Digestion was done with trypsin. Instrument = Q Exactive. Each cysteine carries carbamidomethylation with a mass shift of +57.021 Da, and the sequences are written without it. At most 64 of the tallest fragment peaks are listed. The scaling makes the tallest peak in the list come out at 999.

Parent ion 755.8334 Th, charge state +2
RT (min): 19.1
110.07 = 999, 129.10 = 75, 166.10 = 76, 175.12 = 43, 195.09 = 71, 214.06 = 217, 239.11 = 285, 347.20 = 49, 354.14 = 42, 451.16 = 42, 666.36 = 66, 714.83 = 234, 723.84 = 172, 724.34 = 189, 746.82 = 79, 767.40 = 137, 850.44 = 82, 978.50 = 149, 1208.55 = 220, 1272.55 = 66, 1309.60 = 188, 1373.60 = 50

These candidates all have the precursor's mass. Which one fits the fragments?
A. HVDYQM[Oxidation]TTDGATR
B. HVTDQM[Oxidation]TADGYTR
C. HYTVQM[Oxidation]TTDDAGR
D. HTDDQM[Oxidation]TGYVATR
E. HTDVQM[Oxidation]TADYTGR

Answer: D
A count of matched b and y ions gives 3 for A, 2 for B, 2 for C, 8 for D and 5 for E.

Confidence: 99%
Peaks accounted for: 175.12 y1 | 347.20 y3 | 666.36 y6 | 767.40 y7 | 1272.55 y11 | 1373.60 y12 | 239.11 b2 | 354.14 b3 | 850.44 y8-CH4SO | 978.50 y9-CH4SO | 1309.60 y12-CH4SO | 451.16 b4-H2O | 723.84 precursor-CH4SO 2+ | 746.82 precursor-H2O 2+ | 110.07 H immonium | 724.34 precursor-CH4SO 2+ M+1